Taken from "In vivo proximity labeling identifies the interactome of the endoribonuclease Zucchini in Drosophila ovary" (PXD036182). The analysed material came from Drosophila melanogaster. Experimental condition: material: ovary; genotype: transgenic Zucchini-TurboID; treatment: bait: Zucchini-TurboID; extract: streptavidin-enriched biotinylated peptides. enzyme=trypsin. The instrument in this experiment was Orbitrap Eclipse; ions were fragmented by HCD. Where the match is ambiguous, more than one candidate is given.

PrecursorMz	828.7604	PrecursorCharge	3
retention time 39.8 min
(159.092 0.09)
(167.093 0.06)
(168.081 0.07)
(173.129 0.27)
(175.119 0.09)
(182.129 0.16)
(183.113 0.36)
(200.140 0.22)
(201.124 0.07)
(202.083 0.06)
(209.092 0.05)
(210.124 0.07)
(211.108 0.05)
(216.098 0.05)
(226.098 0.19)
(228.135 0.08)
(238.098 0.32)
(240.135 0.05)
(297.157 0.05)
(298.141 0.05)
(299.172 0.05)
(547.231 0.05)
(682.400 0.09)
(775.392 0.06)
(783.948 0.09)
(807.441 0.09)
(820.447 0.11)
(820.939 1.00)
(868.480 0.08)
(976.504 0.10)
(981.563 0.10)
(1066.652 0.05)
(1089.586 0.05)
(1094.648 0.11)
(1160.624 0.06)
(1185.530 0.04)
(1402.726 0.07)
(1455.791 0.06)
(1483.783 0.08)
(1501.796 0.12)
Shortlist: {"GIQILALHTSAGVC[+57.0215]C[+57.0215]KPQFMPR": 0.60, "anything else": 0.40}
Measured neutral mass: 2483.259 Da
Interpreted peaks:
175.119,y1
299.172,b3
775.392,y6
Looks chimeric with: RVNQAIWLLC[+57.0215]TGAR, 2+, precursor 829.45. Ions: b6 682.400, b7 868.480, y8 976.504, b8 981.563, y9 1089.586, b9 1094.648, y10 1160.624, y12 1402.726, b13 1483.783, y13 1501.796